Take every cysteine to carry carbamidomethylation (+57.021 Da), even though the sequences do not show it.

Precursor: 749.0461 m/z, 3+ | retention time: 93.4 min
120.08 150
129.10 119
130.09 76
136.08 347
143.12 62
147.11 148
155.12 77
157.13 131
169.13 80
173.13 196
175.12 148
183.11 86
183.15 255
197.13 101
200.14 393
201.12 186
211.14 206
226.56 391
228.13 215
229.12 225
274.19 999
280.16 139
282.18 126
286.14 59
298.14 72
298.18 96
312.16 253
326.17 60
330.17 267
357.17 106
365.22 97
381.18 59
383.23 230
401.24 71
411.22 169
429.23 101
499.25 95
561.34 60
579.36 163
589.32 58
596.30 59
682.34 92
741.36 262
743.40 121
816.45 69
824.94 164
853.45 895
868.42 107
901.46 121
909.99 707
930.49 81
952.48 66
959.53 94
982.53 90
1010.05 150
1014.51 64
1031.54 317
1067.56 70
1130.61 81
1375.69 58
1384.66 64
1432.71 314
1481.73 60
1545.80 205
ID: NIEPVEGVNYVTNNLEEAIK (99%)
Precursor error: -4.9 ppm | Bonds covered: 10 of 19 | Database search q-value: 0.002 | Protein: Phosphoglycerate dehydrogenase-like oxidoreductase (Ferpe_0822, H9UBP5) | Position in protein: 176-195 | Taxon: Fervidobacterium pennivorans | Measured neutral mass: 2244.116 Da | Residues the ladder does not order: N1-I2, P4-E6, G7-N9, N14-L15, E16-I19
Assignments: a2 (200.14); imm. Y (136.08); y9 (1031.54); b2 (228.13); y14-H2O (1545.80); y1 (147.11); y1-H2O (129.10); b3 (357.17); b6 (682.34); y8 (930.49); y10 (1130.61); y1-NH3 (130.09); y7 (816.45); b9 (952.48); y9-NH3 (1014.51); internal EPV (326.17); internal VEG (286.14); internal PVEGVN (596.30); y5 (589.32)

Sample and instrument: Sample organism: Fervidobacterium pennivorans DSM 9078. Sample details: strain: DSM 9078; genome: CP003260. The proteins were cleaved with trypsin. Spectra were acquired on Orbitrap Exploris 480.